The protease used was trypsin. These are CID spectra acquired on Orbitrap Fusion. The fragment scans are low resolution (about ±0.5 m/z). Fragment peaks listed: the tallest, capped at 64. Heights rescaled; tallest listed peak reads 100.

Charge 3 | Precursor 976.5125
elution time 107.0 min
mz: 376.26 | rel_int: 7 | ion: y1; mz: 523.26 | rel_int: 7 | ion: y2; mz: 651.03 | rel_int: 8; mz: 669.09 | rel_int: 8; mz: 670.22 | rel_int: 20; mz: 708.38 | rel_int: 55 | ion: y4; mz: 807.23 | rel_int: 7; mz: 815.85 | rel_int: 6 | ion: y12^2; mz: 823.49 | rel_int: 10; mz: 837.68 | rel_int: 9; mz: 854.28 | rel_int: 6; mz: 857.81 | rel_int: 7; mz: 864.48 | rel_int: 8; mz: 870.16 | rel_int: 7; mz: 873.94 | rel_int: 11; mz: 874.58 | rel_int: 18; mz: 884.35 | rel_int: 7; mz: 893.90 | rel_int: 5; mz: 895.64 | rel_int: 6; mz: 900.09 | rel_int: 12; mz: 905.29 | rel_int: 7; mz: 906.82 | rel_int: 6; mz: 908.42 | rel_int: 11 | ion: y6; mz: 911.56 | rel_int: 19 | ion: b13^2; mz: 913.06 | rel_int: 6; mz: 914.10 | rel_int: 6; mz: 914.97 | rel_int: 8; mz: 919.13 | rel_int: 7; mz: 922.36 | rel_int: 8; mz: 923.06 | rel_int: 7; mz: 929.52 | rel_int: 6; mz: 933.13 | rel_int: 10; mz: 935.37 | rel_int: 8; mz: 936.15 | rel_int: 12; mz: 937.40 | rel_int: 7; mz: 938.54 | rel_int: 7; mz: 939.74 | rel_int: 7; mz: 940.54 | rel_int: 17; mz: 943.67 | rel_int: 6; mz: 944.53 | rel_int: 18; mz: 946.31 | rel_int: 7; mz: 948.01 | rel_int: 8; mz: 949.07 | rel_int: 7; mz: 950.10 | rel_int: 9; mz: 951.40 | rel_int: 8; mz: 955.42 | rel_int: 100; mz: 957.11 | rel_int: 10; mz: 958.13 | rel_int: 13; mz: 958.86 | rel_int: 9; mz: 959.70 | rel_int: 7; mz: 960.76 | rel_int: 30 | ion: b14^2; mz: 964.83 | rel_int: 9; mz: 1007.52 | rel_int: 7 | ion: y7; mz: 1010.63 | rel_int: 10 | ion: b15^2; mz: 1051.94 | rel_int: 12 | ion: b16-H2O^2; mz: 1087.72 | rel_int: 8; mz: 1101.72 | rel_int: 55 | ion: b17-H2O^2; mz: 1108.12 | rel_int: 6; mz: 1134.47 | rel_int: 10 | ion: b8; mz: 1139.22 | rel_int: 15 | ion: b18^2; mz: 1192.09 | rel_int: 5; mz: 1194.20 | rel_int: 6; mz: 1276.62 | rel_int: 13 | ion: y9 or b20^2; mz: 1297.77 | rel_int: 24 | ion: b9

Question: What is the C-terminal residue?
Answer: Lysine, written K.

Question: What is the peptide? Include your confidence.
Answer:
  (tmt)-GDFDENLNYPEQK(ac)VVTVGQFK(tmt) (confidence 99%)

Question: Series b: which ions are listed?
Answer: b8, b9, b13, b14, b15 and b18.

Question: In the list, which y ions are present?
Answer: y1, y2, y4, y6, y7 and y12.

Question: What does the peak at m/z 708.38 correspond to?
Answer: m/z 708.38 is labelled y4, which refers to the last 4 residues (GQFK), charge 1+.

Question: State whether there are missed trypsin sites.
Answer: There are none.